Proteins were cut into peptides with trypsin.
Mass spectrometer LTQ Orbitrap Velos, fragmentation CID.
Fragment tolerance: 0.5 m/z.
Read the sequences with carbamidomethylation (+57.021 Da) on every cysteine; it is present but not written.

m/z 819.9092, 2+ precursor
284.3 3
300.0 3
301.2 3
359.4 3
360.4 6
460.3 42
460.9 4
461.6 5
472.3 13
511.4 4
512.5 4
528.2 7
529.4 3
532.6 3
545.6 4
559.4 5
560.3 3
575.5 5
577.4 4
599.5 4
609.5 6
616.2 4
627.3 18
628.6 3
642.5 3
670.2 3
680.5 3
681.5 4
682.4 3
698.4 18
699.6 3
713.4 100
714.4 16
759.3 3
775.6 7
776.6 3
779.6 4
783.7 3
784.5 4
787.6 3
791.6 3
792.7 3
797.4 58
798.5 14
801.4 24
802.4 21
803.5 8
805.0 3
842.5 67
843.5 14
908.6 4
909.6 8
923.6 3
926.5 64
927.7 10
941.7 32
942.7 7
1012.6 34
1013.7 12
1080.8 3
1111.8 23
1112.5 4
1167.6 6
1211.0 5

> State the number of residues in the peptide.
Its length is 17 residues.

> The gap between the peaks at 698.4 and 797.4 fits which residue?
A difference of 99.0 is observed; it matches valine (V), residue mass 99.1.

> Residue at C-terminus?
Arginine (R)

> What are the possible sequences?
DGGAQVVAVEPGSPAER, 0.99

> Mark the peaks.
{"b4+": 301.2, "y4+": 472.3, "b6-NH3+": 511.4, "b6+": 528.2, "y5+": 559.4, "b7+": 627.3, "b8-NH3+": 681.5, "b8+": 698.4, "b8+ isotope": 699.6, "y7+": 713.4, "y7+ isotope": 714.4, "b9+": 797.4, "b9+ isotope": 798.5, "y8+": 842.5, "y8+ isotope": 843.5, "b10+": 926.5, "b10+ isotope": 927.7, "y9+": 941.7, "y9+ isotope": 942.7, "y10+": 1012.6, "y10+ isotope": 1013.7, "y11+": 1111.8, "b13+": 1167.6}

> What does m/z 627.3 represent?
Peak at m/z 627.3, assigned b7+: the first 7 residues (DGGAQVV), charge 1+.

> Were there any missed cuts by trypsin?
None.

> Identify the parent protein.
Protease DO family protein (MXAN_0934, Q1DDS8), residues 426 to 442.